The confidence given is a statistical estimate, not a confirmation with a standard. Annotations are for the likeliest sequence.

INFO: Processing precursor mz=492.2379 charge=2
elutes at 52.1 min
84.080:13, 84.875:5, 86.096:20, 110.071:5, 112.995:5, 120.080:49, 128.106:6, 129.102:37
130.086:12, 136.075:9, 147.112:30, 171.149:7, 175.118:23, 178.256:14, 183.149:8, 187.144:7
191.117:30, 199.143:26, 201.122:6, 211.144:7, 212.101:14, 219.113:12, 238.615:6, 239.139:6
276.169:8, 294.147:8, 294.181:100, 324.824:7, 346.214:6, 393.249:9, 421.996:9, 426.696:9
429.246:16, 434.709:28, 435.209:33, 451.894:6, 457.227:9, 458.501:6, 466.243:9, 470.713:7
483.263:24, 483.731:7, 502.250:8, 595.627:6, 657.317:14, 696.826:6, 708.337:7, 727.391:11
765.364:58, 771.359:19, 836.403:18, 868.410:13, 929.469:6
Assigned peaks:
| m/z | ion |
|---|---|
| 765.364 | y7 |
| 120.080 | Imm-F |
| 191.117 | a2 |
| 175.118 | y1 |
| 836.403 | y8 |
| 219.113 | b2 |
| 466.243 | y3 |
| 136.075 | Imm-Y |
| 708.337 | y6 |
| 483.731 | precursor-17^2 |
Match: FAGGNAYQR - confident, 98%
Modifications: none
Molecular formula: C43H62N14O13
Mass error: -0.8 ppm
Intensity explained: 27%
Bonds covered: 5 of 8
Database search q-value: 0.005
Neutral mass: 982.461 Da
Order taken from the database: G4-A6, Y7-Q8

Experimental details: Digestion of the proteins employed trypsin. Fragment ions were generated by HCD.